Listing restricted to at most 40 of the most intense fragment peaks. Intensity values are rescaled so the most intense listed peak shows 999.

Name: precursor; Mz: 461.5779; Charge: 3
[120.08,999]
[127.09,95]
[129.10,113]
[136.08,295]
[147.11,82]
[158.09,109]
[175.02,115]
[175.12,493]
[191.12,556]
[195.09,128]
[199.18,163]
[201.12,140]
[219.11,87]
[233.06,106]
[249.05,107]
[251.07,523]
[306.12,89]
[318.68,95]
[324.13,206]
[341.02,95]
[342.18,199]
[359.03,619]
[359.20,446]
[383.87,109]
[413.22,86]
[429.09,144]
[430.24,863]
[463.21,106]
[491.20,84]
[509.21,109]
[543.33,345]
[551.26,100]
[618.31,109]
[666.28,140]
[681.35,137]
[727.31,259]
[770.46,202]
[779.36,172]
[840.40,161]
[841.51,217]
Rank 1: AFEGHANIIAPSR
Confidence in the match: almost certain
Modifications: none
Theoretical neutral mass: 1381.7102 Da
Share of listed intensity explained: 59%
Backbone bonds with an ion: 8 of 12
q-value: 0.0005
Species: Echinicola pacifica
Neutral mass: 1381.712 Da
Fragment assignments:
[120.08,999] "imm F"
[127.09,95] "?"
[129.10,113] "?"
[136.08,295] "?"
[147.11,82] "?"
[158.09,109] "y1-NH3"
[175.02,115] "?"
[175.12,493] "y1"
[191.12,556] "a2"
[195.09,128] "int(GH)"
[199.18,163] "?"
[201.12,140] "?"
[219.11,87] "b2"
[233.06,106] "?"
[249.05,107] "?"
[251.07,523] "?"
[306.12,89] "int(EGH-H2O)"
[318.68,95] "?"
[324.13,206] "int(EGH)"
[341.02,95] "?"
[342.18,199] "y3-NH3"
[359.03,619] "?"
[359.20,446] "y3"
[383.87,109] "?"
[413.22,86] "y4-NH3"
[429.09,144] "?"
[430.24,863] "y4"
[463.21,106] "?"
[491.20,84] "?"
[509.21,109] "?"
[543.33,345] "y5"
[551.26,100] "?"
[618.31,109] "?"
[666.28,140] "?"
[681.35,137] "?"
[727.31,259] "b7"
[770.46,202] "y7"
[779.36,172] "?"
[840.40,161] "b8"
[841.51,217] "y8"

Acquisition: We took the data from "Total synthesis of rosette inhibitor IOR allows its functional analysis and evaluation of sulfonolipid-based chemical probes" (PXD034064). Proteolysis was carried out with trypsin.